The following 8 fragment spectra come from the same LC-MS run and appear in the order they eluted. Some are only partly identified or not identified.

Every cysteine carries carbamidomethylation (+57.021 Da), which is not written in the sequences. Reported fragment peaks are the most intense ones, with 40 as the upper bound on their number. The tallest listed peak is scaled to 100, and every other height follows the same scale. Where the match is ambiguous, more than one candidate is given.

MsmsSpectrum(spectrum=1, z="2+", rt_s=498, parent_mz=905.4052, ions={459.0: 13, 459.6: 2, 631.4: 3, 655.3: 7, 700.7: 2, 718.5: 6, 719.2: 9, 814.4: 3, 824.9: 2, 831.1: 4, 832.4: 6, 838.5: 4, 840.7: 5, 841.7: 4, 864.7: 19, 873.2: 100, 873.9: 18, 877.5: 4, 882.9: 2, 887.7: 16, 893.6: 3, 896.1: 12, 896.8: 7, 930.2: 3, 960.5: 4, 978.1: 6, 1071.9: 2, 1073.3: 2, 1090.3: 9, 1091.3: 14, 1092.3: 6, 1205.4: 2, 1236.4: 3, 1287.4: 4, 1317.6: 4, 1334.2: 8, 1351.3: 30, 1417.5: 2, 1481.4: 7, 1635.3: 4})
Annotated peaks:
- 1091.3: y10
- 1481.4: y13 +M(+15.99)QD
- 719.2: b6
- 978.1: b8 +MQ
- 1236.4: b11 +NSG
- 1351.3: b12 +N(+0.98)
- 1635.3: b15 +GQV
- 1073.3: y10-18
- 459.0: b4-17 or y4
- 896.1: parent-18(2+)
Potential peptides:
  KAEM(+15.99)QDMQNSGN(+0.98)GQVR, probable

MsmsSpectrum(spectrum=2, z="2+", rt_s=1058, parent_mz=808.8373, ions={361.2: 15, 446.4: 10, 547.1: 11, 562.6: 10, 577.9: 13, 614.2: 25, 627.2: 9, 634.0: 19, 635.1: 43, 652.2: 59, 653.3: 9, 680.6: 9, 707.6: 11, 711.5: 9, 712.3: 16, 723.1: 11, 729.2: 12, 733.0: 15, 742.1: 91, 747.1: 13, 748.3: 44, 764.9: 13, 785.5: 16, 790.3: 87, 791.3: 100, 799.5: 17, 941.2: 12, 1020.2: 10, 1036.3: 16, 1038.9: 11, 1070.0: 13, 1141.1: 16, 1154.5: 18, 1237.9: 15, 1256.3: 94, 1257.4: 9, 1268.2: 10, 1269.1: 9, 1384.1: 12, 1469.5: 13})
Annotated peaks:
- 361.2: y3 +KVD
- 652.2: y6 +AGY
- 1141.1: y10
- 635.1: y11(2+) +Q
- 547.1: b5
- 1036.3: b9
- 1256.3: b11 +GY
- 742.1: b13(2+) +KV
- 799.5: parent-18(2+)
- 653.3: y6+i
- 1257.4: b11+i
Potential peptides:
  MSEQACEEAGYKVD, confident

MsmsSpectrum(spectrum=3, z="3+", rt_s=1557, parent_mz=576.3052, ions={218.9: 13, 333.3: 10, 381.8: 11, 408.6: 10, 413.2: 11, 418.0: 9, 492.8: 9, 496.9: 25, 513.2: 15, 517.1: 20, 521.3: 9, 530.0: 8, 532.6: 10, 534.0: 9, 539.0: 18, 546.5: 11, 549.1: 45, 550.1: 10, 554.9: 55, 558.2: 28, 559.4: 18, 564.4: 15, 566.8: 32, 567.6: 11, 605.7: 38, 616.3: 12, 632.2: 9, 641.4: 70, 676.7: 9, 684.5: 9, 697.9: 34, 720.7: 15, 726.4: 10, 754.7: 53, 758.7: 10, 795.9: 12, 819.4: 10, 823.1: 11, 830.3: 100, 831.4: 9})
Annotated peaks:
- 616.3: y6
- 492.8: y10(2+)
- 549.1: y11(2+) +I
- 641.4: y13(2+) +AI
- 697.9: y14(2+) +L
- 754.7: y15(2+) +N
- 218.9: b2 +M(+15.99)A
- 726.4: b7-17
- 517.1: y5 or b5
- 605.7: y12(2+) or b12(2+)
Potential peptides:
  M(+15.99)ANLAIIGSHSVN(+0.98)GVAR, probable

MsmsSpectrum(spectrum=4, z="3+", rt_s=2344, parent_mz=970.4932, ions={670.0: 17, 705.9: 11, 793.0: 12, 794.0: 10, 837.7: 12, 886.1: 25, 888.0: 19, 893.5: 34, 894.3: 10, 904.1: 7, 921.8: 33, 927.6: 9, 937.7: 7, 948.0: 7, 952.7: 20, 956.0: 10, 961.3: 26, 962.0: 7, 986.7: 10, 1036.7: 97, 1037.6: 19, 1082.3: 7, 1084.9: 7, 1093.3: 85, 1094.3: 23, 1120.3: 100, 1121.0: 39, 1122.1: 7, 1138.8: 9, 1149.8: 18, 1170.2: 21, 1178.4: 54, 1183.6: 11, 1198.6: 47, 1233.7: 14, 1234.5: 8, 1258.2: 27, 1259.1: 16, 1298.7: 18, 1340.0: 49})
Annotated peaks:
- 1298.7: y11
- 793.0: y14(2+) +GQT
- 886.1: y16(2+) +SV
- 921.8: y17(2+) +A
- 1036.7: y19(2+) +TE
- 1093.3: y20(2+) +L
- 1149.8: y21(2+) +L
- 1178.4: y22(2+) +G
- 1258.2: y23(2+) +C
- 1340.0: y24(2+) +Y
- 893.5: y24(3+)
Potential peptides:
  TEYCGLLTEASVGQTVVANGWVNKRR as its M+1 isotope, possible
  TEYCGLLTEASVGQTVVAN(+0.98)GWVNKRR, unlikely
  TEYCGLLTEASVGQTVVANGWVN(+0.98)KRR, unlikely

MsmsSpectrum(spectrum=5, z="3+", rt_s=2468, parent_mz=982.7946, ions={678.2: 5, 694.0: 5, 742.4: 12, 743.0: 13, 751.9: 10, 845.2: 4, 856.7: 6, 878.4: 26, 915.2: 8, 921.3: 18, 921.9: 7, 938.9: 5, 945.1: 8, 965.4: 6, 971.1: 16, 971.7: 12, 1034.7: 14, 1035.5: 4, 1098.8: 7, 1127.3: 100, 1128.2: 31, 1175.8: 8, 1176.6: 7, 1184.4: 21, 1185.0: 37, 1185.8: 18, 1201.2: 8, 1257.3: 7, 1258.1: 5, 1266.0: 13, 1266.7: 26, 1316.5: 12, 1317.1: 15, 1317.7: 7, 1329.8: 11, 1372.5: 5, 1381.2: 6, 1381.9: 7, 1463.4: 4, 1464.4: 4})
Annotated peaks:
- 742.4: y13(2+)
- 856.7: y15(2+) +LD
- 1034.7: y18(2+) +LNE
- 1098.8: y19(2+) +K
- 1127.3: y20(2+) +G
- 751.9: y20(3+)
- 1185.0: y21(2+) +N(+0.98)
- 1266.0: y22(2+) +Y
- 1317.1: y23(2+) +T
- 878.4: y23(3+)
- 1381.2: y24(2+) +E
- 945.1: y25(3+) +A
- 1201.2: b21(2+)
- 1329.8: b24(2+) +GAE
- 921.3: y16(2+) or y24(3+)
Potential peptides:
  NAETYN(+0.98)GKLNELDEAYRAAFEGAENR, possible
  NAETYNGKLNELDEAYRAAFEGAEN(+0.98)R, unlikely
  NAETYNGKLN(+0.98)ELDEAYRAAFEGAENR, unlikely
The fragments leave the site open.

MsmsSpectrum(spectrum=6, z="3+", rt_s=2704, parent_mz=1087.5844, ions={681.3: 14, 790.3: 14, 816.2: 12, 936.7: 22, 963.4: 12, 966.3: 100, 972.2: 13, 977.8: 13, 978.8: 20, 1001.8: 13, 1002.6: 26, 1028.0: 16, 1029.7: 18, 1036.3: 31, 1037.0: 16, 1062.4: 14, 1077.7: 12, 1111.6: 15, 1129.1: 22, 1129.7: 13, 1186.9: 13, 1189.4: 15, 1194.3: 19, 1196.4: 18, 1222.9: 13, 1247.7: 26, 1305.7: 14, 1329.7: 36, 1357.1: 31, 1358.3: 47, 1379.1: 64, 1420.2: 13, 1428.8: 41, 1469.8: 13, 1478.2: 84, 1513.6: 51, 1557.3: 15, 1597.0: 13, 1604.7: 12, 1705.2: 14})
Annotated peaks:
- 1002.6: y10
- 1247.7: y24(2+)
- 936.7: b17(2+)
- 972.2: b18(2+) +A
- 1036.3: b19(2+) +E
- 1129.7: b21(2+) +VS
- 1222.9: b23(2+) +DA
- 1329.7: b25(2+) +DV
- 1379.1: b26(2+) +V
- 1428.8: b27(2+) +V
- 1478.2: b28(2+) +V
- 1513.6: b29(2+) +A
- 1557.3: b30(2+) +S
- 1028.0: b19-17(2+) or b19-18(2+)
- 1420.2: b27-17(2+) or b27-18(2+)
Potential peptides:
  TIILPNNKNIFM(+15.99)AADQAAEVSDADVVVVASK as its M+1 isotope, probable

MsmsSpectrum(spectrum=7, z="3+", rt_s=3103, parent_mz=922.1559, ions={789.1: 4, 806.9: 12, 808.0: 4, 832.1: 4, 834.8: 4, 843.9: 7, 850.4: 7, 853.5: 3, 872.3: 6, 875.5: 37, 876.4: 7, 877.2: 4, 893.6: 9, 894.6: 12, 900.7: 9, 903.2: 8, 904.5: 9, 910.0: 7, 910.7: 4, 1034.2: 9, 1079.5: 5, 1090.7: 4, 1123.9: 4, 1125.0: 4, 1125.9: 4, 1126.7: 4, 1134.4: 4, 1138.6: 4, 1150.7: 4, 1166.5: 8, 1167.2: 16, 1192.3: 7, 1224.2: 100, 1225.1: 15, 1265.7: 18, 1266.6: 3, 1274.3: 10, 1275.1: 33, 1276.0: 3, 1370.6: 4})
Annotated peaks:
- 806.9: y14(2+)
- 1034.2: y18(2+)
- 1090.7: y19(2+) +I
- 1275.1: y23(2+)
- 1138.6: b20(2+)
- 1167.2: b21(2+) +G
- 1265.7: y23-18(2+)
- 1224.2: y22(2+) or b22(2+)
Potential peptides:
  SKTPVAIIILDGFGWRNEM(+15.99)MGNAVK as its M+1 isotope, likely

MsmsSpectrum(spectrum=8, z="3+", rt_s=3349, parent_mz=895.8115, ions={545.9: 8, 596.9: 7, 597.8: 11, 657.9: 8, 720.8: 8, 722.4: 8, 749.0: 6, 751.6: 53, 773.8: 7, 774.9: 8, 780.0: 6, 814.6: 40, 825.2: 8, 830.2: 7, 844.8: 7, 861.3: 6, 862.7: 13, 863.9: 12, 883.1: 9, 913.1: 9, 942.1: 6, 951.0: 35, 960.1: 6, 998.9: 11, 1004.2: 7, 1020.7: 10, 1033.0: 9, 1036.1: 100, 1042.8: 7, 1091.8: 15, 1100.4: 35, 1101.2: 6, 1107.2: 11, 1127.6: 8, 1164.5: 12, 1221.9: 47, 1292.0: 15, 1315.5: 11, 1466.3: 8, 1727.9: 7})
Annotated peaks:
- 861.3: y8
- 657.9: y12(2+)
- 722.4: y13(2+) +E
- 780.0: y14(2+) +D
- 951.0: y17(2+) +DNI
- 1036.1: y19(2+) +GL
- 1100.4: y20(2+) +E
- 1164.5: y21(2+) +Q
- 1221.9: y22(2+) +N
- 814.6: y22(3+)
- 862.7: b15(2+)
- 942.1: y17-18(2+)
- 1091.8: y20-18(2+)
- 998.9: y18-18(2+) or y18-17(2+)
Potential peptides:
  IENQEGLDNIDEILKVSQGLMVAR as its M+1 isotope, possible
  IEN(+0.98)QEGLDNIDEILKVSQGLMVAR, unlikely
  IENQ(+0.98)EGLDNIDEILKVSQGLMVAR, unlikely

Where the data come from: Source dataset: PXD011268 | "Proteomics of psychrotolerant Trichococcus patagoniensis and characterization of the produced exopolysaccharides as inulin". Sample source (organism): Trichococcus patagoniensis. Conditions of this sample: strain: DSM 18806T; material: cells; treatment: growth at 0 °C; extract: French press lysate, in-gel tryptic digest; fraction: gel slice b. Digestion protease: trypsin. MS2 spectra: CID, acquired on LTQ Orbitrap. Low-resolution MS/MS; allow 0.5 m/z on fragment masses.